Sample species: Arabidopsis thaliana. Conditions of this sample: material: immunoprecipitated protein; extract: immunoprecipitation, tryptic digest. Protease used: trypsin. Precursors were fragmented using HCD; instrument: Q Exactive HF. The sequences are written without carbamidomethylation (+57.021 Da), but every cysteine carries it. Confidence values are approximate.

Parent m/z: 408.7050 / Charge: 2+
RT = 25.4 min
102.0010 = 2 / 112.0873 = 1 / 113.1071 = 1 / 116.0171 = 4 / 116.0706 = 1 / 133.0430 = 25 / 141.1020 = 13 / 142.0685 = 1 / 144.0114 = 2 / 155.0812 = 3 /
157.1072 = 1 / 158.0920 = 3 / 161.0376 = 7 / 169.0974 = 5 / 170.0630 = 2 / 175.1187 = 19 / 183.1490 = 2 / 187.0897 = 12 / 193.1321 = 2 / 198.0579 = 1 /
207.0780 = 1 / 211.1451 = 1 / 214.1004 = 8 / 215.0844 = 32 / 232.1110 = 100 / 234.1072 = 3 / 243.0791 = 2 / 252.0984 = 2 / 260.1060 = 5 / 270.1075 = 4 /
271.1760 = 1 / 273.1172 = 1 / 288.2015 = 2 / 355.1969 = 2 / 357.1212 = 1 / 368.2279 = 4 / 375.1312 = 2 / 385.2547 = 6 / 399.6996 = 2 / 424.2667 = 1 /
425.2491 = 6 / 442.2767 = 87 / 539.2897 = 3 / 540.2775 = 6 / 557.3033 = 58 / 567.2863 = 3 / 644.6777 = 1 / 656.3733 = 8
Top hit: CVDGPLR
Estimated probability: 50%
Alternative assignments: CVDGPIR (50%)
Fragment ions (best match): 112.0873 -> R-17 immonium, 133.0430 -> a1, 155.0812 -> int(GP), 157.1072 -> y1-18, 158.0920 -> y1-17, 175.1187 -> y1, 183.1490 -> int(PL-28), 211.1451 -> int(PL), 232.1110 -> a2, 260.1060 -> b2, 270.1075 -> int(DGP), 271.1760 -> y2-17, 288.2015 -> y2, 357.1212 -> b3-18, 368.2279 -> y3-17, 375.1312 -> b3, 385.2547 -> y3, 399.6996 -> prec-18^2, 424.2667 -> y4-18, 425.2491 -> y4-17, 442.2767 -> y4, 539.2897 -> y5-18, 540.2775 -> y5-17, 557.3033 -> y5, 656.3733 -> y6